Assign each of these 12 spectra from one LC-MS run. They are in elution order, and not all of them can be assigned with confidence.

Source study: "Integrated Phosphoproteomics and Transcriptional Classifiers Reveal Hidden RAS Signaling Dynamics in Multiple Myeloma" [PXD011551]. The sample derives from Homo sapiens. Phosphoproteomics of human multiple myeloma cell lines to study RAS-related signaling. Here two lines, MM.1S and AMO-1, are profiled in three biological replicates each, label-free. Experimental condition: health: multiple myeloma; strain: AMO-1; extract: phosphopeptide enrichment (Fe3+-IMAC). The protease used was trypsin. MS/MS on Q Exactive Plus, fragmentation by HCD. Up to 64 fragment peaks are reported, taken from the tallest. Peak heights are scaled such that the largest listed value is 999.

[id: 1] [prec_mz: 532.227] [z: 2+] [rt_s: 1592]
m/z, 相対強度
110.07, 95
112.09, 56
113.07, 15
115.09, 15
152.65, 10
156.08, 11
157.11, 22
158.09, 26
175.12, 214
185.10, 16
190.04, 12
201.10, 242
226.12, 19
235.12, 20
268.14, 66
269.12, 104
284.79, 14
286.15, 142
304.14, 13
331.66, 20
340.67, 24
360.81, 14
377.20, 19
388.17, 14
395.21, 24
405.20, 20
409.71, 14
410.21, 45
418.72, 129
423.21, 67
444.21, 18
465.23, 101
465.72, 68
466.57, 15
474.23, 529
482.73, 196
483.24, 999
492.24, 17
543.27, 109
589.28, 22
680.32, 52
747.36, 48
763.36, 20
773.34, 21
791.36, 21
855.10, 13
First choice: RERS[+79.9663]LS[+79.9663]R
ID confidence: highly likely
Bond coverage: 2 of 6
Interpreted peaks: 112.09 = imm(R-NH3), 157.11 = y1-H2O, 158.09 = y1-NH3, 175.12 = y1, 268.14 = b2-H2O, 269.12 = b2-NH3, 286.15 = b2, 340.67 = y5-H3PO4²⁺, 483.24 = parent-H3PO4²⁺, 680.32 = y5-H3PO4, 791.36 = b6-H3PO4

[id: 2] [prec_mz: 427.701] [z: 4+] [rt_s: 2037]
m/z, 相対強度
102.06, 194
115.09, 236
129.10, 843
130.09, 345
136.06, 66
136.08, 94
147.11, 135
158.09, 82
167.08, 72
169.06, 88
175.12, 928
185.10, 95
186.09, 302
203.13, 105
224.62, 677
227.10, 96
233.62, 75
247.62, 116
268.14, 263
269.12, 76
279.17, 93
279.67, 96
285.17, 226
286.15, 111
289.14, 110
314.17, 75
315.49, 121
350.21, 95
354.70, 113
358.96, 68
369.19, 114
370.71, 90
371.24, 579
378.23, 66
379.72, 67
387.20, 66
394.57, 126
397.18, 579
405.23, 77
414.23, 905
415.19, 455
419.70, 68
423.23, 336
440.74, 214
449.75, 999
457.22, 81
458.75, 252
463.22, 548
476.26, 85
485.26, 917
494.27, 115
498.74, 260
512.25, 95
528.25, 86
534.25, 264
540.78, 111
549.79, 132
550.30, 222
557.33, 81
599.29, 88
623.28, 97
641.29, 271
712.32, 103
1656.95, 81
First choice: EREPEAASSRGS[+79.9663]PVR
ID confidence: more likely than not
Next best: EREPEAASS[+79.9663]RGSPVR [less likely]; EREPEAAS[+79.9663]SRGSPVR [less likely]
Too few site-determining ions to place the modification firmly.
Interpreted peaks for the first candidate: 102.06 = a1, 158.09 = y1-NH3, 175.12 = y1, 227.10 = internal EP, 247.62 = b4-H2O²⁺, 268.14 = b2-H2O, 269.12 = b2-NH3, 286.15 = b2, 370.71 = y7-H3PO4²⁺, 371.24 = y3, 387.20 = a3, 397.18 = b3-H2O, 414.23 = y8-H3PO4²⁺, 415.19 = b3, 419.70 = y7²⁺, 449.75 = y9-H3PO4²⁺, 463.22 = y8²⁺, 485.26 = y10-H3PO4²⁺, 498.74 = y9²⁺, 512.25 = b4, 534.25 = y10²⁺, 549.79 = y11-H3PO4²⁺, 623.28 = b5-H2O, 641.29 = b5, 712.32 = b6

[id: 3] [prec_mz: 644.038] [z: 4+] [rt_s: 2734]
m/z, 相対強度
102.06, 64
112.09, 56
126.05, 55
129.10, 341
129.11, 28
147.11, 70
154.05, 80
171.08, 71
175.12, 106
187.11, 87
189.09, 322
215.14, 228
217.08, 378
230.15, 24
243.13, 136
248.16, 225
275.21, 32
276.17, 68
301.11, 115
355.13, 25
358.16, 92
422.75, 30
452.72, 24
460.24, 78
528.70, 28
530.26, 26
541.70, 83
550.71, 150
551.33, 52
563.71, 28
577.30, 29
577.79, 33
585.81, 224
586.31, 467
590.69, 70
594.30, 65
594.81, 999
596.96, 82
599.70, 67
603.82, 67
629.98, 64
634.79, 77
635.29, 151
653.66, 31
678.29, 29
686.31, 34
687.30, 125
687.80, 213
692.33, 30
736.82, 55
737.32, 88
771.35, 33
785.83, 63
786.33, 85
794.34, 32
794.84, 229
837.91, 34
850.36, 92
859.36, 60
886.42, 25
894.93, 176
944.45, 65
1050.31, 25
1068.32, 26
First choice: SEANDAVNS[+79.9663]STKEEKGEEKPDTK
ID confidence: about even
Next best: SEANDAVNSS[+79.9663]TKEEKGEEKPDTK [less likely]; SEANDAVNSST[+79.9663]KEEKGEEKPDTK [less likely]
Too few site-determining ions to place the modification firmly.
Interpreted peaks for the first candidate: 102.06 = imm(E), 129.10 = y1-H2O, 147.11 = y1, 189.09 = a2, 217.08 = b2, 230.15 = y2-H2O, 248.16 = y2, 301.11 = internal AND, 460.24 = y4, 686.31 = y18³⁺, 687.30 = b7, 837.91 = y15-H3PO4²⁺, 886.42 = y8-NH3, 894.93 = y16-H3PO4²⁺

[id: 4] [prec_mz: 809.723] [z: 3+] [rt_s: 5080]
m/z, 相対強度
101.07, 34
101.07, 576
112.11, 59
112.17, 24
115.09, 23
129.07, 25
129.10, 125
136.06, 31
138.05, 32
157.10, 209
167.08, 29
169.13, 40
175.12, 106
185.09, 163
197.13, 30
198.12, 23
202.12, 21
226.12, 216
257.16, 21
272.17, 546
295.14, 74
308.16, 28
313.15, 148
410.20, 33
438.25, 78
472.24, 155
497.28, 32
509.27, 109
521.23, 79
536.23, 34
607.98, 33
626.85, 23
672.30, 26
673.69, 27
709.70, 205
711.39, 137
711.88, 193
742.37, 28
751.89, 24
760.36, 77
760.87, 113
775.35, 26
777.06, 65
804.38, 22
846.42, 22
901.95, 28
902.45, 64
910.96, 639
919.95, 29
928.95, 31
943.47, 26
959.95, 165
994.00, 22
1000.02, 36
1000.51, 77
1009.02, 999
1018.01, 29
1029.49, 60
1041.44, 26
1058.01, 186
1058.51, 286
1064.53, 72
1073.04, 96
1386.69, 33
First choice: SPQPVPSPRPQSQPPHSSPS[+79.9663]PR
ID confidence: highly likely
Bond coverage: 8 of 21
Interpreted peaks: 101.07 = imm(Q), 157.10 = a2, 167.08 = b2-H2O, 169.13 = internal PV-CO, 175.12 = y1, 185.09 = b2, 197.13 = internal PV, 198.12 = internal PQ-CO, 226.12 = internal PQ, 272.17 = y2, 295.14 = b3-H2O, 313.15 = b3, 410.20 = b4, 438.25 = y4-H3PO4, 472.24 = y9-H3PO4²⁺, 509.27 = b5, 521.23 = y9²⁺, 536.23 = y4, 777.06 = parent-H3PO4³⁺, 846.42 = y8-H3PO4, 910.96 = y17-H3PO4²⁺, 943.47 = y9-H3PO4, 959.95 = y17²⁺, 1009.02 = y19-H3PO4²⁺, 1058.01 = y19²⁺, 1058.51 = y19²⁺ M+1, 1073.04 = y20-H3PO4²⁺

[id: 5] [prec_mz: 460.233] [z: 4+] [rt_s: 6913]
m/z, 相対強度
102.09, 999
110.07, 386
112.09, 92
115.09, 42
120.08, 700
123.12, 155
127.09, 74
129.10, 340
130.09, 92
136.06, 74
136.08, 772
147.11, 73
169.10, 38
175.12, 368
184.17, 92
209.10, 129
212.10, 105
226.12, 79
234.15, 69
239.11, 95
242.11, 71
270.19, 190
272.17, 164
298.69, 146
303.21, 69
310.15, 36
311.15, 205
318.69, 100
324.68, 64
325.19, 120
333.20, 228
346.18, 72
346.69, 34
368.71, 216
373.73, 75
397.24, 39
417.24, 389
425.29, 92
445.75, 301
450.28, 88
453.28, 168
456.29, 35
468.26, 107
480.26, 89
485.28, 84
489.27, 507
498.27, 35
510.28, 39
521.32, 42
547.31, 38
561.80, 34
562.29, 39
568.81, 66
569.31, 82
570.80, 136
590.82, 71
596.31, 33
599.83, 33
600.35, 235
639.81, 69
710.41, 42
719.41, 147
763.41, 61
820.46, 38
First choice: KPNIFYSGPAS[+79.9663]PARPR
ID confidence: almost certain
Bond coverage: 7 of 15
Interpreted peaks: 112.09 = imm(R-NH3), 120.08 = imm(F), 136.08 = imm(Y), 169.10 = internal PA, 175.12 = y1, 212.10 = internal PN, 226.12 = internal GPA, 272.17 = y2, 298.69 = y5²⁺, 311.15 = y8³⁺, 325.19 = internal PNI, 333.20 = y6-H3PO4²⁺, 368.71 = y7-H3PO4²⁺, 417.24 = y8-H3PO4²⁺, 425.29 = a4, 445.75 = y9-H3PO4²⁺, 453.28 = b4, 489.27 = y10-H3PO4²⁺, 570.80 = y11-H3PO4²⁺, 600.35 = b5, 763.41 = b6

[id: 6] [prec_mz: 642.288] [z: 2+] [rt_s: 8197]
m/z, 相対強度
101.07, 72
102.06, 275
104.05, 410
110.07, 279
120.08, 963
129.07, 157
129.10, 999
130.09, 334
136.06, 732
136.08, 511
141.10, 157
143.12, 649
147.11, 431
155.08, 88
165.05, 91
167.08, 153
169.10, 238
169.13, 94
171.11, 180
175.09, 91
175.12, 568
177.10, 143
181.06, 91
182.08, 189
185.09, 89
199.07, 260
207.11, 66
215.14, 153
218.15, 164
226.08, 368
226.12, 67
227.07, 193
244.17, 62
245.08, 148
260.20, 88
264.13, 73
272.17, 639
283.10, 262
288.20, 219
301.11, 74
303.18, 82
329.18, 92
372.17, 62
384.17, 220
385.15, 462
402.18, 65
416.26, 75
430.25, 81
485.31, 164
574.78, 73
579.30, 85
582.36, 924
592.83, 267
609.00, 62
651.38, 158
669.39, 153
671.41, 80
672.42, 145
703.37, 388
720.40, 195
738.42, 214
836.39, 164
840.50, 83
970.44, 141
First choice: ENGFS[+79.9663]SPPQIK
ID confidence: more likely than not
Next best: ENGFSS[+79.9663]PPQIK [less likely]
Too few site-determining ions to place the modification firmly.
Interpreted peaks for the first candidate: 101.07 = imm(Q), 102.06 = a1, 120.08 = imm(F), 129.10 = y1-H2O, 130.09 = y1-NH3, 147.11 = y1, 226.08 = b2-H2O, 227.07 = b2-NH3, 260.20 = y2, 283.10 = b3-H2O, 301.11 = b3, 485.31 = y4, 582.36 = y5, 651.38 = y6-H2O, 669.39 = y6, 738.42 = y7-H3PO4, 836.39 = y7

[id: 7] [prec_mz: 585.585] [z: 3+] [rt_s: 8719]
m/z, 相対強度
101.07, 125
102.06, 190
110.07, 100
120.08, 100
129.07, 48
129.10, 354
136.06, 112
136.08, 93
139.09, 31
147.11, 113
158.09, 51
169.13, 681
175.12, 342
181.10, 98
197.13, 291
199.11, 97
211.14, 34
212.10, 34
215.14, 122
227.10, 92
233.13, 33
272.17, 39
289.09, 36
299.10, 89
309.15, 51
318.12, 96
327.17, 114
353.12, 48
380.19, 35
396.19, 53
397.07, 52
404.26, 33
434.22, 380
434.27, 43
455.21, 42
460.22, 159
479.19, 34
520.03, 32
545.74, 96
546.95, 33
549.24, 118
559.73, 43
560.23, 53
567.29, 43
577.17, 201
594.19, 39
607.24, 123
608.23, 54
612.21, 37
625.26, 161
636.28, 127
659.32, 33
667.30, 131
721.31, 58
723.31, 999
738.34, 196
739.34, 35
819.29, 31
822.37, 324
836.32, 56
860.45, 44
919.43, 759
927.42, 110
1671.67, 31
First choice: NDS[+79.9663]PTQIPVSSDVC[+57.0215]R
ID confidence: almost certain
Bond coverage: 8 of 14
Interpreted peaks: 101.07 = imm(Q), 158.09 = y1-NH3, 169.13 = internal PV-CO, 175.12 = y1, 181.10 = internal PT-H2O, 197.13 = internal PV, 199.11 = internal PT, 211.14 = internal IP, 299.10 = b3-H3PO4, 309.15 = internal PTQ-H2O, 318.12 = y2-NH3, 327.17 = internal PTQ, 397.07 = b3, 434.22 = y3, 460.22 = y8²⁺, 549.24 = y4, 577.17 = b5-H2O, 625.26 = b6-H3PO4, 636.28 = y5, 723.31 = y6, 738.34 = b7-H3PO4, 819.29 = b7-NH3, 822.37 = y7, 836.32 = b7, 919.43 = y8

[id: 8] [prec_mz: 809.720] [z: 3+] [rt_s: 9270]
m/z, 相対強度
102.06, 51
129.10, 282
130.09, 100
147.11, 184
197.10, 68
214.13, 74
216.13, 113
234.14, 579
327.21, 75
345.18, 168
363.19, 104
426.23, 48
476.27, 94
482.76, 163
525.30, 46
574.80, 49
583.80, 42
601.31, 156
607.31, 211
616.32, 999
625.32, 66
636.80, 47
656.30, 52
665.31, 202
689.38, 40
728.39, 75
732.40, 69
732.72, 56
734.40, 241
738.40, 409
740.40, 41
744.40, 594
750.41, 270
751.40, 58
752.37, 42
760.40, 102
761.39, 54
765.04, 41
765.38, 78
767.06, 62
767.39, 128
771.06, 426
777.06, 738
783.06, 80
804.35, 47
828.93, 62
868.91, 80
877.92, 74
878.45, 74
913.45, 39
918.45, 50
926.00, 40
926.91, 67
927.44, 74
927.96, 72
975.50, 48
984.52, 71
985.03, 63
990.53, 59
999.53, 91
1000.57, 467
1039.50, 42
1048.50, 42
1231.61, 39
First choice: GRLPNNSS[+79.9663]RPST[+79.9663]PTINVLESK
ID confidence: about even
Next best: GRLPNNS[+79.9663]SRPST[+79.9663]PTINVLESK [less likely]
Too few site-determining ions to place the modification firmly.
Interpreted peaks for the first candidate: 102.06 = imm(E), 129.10 = y1-H2O, 130.09 = y1-NH3, 147.11 = y1, 197.10 = b2-NH3, 214.13 = b2, 216.13 = y2-H2O, 234.14 = y2, 327.21 = b3, 345.18 = y3-H2O, 363.19 = y3, 426.23 = internal PTIN, 476.27 = y4, 482.76 = b9-H3PO4²⁺, 525.30 = internal PTINV, 574.80 = b11-H3PO4²⁺, 665.31 = b12-H3PO4²⁺, 689.38 = y6, 752.37 = y13-H2O²⁺, 761.39 = y13²⁺, 777.06 = parent-H3PO4³⁺, 877.92 = b16-H3PO4²⁺, 926.91 = b16²⁺, 1000.57 = y9

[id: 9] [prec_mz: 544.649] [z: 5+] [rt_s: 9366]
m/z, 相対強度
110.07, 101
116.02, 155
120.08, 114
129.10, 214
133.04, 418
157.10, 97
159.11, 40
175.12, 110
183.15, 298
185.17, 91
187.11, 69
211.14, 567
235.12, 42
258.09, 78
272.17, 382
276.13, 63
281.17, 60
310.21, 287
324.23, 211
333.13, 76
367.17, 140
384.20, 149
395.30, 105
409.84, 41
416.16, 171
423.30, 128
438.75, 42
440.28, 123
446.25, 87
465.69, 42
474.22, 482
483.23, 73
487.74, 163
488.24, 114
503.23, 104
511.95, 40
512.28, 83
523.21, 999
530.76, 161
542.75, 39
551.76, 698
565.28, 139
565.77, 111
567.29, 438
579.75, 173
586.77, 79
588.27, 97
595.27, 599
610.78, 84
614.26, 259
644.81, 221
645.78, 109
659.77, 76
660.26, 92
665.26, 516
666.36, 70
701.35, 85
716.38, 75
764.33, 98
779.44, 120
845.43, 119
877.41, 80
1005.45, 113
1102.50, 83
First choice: RSAS[+79.9663]PHDVDLC[+57.0215]LVSPC[+57.0215]EFEHRK
ID confidence: more likely than not
Next best: RS[+79.9663]ASPHDVDLC[+57.0215]LVSPC[+57.0215]EFEHRK [less likely]
Too few site-determining ions to place the modification firmly.
Interpreted peaks for the first candidate: 110.07 = imm(H), 120.08 = imm(F), 129.10 = y1-H2O, 133.04 = imm(C(cam)), 159.11 = internal VS-CO, 187.11 = internal VS, 235.12 = internal PH, 258.09 = internal PC[+57.0215], 367.17 = b7-H3PO4²⁺, 384.20 = b4-H3PO4, 416.16 = b7²⁺, 440.28 = y3, 465.69 = b8²⁺, 474.22 = b9-H3PO4²⁺, 503.23 = y7²⁺, 523.21 = b9²⁺, 530.76 = b10-H3PO4²⁺, 542.75 = y8-H2O²⁺, 551.76 = y8²⁺, 579.75 = b10²⁺, 586.77 = y9-NH3²⁺, 595.27 = y9²⁺, 610.78 = b11-H3PO4²⁺, 644.81 = y10²⁺, 659.77 = b11²⁺, 660.26 = b11²⁺ M+1, 701.35 = y11²⁺, 716.38 = y5, 845.43 = y6, 1005.45 = y7, 1102.50 = y8

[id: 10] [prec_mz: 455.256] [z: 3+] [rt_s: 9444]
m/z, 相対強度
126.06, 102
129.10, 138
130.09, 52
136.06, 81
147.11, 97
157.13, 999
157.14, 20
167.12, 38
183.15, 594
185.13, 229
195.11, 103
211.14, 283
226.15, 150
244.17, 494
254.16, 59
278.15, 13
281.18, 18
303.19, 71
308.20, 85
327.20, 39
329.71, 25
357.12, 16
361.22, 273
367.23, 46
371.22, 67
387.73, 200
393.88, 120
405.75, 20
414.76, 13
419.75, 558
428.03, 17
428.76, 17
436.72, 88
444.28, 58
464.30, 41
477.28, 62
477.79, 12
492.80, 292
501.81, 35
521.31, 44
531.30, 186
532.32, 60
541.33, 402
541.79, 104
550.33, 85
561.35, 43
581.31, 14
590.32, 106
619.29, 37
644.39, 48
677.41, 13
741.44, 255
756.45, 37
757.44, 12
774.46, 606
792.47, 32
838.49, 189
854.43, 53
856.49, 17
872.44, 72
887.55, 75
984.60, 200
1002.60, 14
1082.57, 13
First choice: ALPPLPRPPT[+79.9663]PK
ID confidence: almost certain
Bond coverage: 6 of 11
Interpreted peaks: 129.10 = y1-H2O, 130.09 = y1-NH3, 147.11 = y1, 157.13 = a2, 167.12 = b2-H2O, 183.15 = internal LP-CO, 185.13 = b2, 195.11 = internal PP, 211.14 = internal LP, 226.15 = y2-H2O, 244.17 = y2, 254.16 = internal PR, 308.20 = internal LPP, 327.20 = y3-H3PO4, 361.22 = b4-H2O, 387.73 = y7-H3PO4²⁺, 393.88 = y10³⁺, 436.72 = y7²⁺, 444.28 = y8-H3PO4²⁺, 464.30 = internal PLPR, 492.80 = y9-H3PO4²⁺, 521.31 = y5-H3PO4, 541.33 = y10-H3PO4²⁺, 541.79 = y9²⁺, 561.35 = internal PPLPR, 581.31 = y10-H2O²⁺, 590.32 = y10²⁺, 619.29 = y5, 677.41 = y6-H3PO4, 774.46 = y7-H3PO4, 854.43 = y7-H2O, 872.44 = y7, 887.55 = y8-H3PO4, 984.60 = y9-H3PO4, 1082.57 = y9

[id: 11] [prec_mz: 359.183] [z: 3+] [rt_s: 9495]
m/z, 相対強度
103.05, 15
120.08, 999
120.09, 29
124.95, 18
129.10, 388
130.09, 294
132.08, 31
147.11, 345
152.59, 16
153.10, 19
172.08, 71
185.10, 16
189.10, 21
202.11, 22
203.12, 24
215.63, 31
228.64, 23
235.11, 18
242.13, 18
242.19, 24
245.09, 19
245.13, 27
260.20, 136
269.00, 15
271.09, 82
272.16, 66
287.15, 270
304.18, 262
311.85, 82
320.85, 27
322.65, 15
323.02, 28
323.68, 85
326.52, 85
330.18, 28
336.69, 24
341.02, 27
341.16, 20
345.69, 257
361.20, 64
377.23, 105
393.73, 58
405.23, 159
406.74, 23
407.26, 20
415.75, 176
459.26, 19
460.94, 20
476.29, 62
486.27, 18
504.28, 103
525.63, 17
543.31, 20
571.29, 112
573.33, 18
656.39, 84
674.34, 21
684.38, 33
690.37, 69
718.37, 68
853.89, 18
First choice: FRTPS[+79.9663]FLK
ID confidence: highly likely
Bond coverage: 5 of 7
Interpreted peaks: 120.08 = imm(F), 129.10 = y1-H2O, 130.09 = y1-NH3, 147.11 = y1, 152.59 = b2²⁺, 203.12 = b3²⁺, 242.19 = y2-H2O, 260.20 = y2, 287.15 = b2-NH3, 304.18 = b2, 326.52 = parent-H3PO4³⁺, 377.23 = a3, 405.23 = b3, 407.26 = y3, 415.75 = y7-H3PO4²⁺, 476.29 = y4-H3PO4, 571.29 = b5-H3PO4, 718.37 = b6-H3PO4

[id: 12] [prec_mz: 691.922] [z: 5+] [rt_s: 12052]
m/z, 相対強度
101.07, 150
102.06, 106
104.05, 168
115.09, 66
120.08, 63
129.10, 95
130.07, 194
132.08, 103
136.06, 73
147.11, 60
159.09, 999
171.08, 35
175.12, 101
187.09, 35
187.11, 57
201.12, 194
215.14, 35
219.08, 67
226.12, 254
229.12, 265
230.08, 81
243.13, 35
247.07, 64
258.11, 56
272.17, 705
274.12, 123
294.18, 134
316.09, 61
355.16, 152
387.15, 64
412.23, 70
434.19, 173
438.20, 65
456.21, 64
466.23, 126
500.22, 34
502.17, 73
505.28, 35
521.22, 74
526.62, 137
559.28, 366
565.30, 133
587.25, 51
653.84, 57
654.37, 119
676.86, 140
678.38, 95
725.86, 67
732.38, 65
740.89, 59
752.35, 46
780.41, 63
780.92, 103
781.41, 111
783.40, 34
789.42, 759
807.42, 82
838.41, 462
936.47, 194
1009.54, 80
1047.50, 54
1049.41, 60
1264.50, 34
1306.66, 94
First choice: VEMGTSSQNDVDMSWIPQETLNQINKAS[+79.9663]PR
ID confidence: highly likely
Bond coverage: 7 of 29
Interpreted peaks: 101.07 = imm(Q), 102.06 = imm(E), 104.05 = imm(M), 159.09 = imm(W), 175.12 = y1, 201.12 = a2, 215.14 = internal TL, 219.08 = internal MS, 226.12 = internal PQ, 229.12 = b2, 230.08 = internal ND, 247.07 = internal DM, 258.11 = internal QE, 272.17 = y2, 274.12 = internal SW, 355.16 = internal PQE, 412.23 = y4-H3PO4, 456.21 = internal PQET, 500.22 = b5-H2O, 505.28 = y9-H3PO4²⁺, 559.28 = y14³⁺, 587.25 = b6-H2O, 654.37 = y6-H3PO4, 676.86 = y12-H3PO4²⁺, 725.86 = y12²⁺, 740.89 = y13-H3PO4²⁺, 752.35 = y6, 789.42 = y14-H3PO4²⁺, 838.41 = y14²⁺, 1009.54 = y9-H3PO4, 1049.41 = b10